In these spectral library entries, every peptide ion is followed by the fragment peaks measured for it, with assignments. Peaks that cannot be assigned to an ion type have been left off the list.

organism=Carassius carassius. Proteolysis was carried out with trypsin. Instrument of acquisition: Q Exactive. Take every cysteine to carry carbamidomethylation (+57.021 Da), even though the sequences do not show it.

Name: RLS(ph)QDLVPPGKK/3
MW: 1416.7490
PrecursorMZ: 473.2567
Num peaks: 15
263.671 13 y5++
270.192 14 b2
283.177 10 PGK internal
380.230 17 PPGK internal
429.282 29 y4
467.276 3 b4-H3PO4
526.335 100 y5
582.298 43 b5-H3PO4
625.404 6 y6
627.321 10 b11-H2O++
680.276 67 b5
695.383 48 b6-H3PO4
765.364 9 a6
793.359 48 b6
892.427 7 b7
Estimated probability: 99%

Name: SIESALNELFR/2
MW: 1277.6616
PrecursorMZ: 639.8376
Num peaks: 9
173.128 67 a2
175.117 4 y1
201.123 25 b2
435.274 9 y3
678.358 18 y5
791.441 45 y6
949.516 72 y8
1060.542 18 y9-H2O
1078.550 100 y9
Estimated probability: 99%

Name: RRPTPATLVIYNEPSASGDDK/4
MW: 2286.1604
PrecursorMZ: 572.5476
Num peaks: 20
226.081 4 NE-H2O internal
244.092 5 NE internal
262.139 9 y2
278.113 6 YN internal
390.726 3 b7++
434.187 7 y4
515.210 3 PSASGD internal
521.219 7 y5
592.254 10 y6
679.287 17 y7
776.341 75 y8
893.528 32 b8
964.607 9 a9
992.596 100 b9
1077.684 13 a10
1105.681 90 b10
1268.742 39 b11
1382.785 64 b12
1483.827 10 a13
1511.834 56 b13
Estimated probability: 99%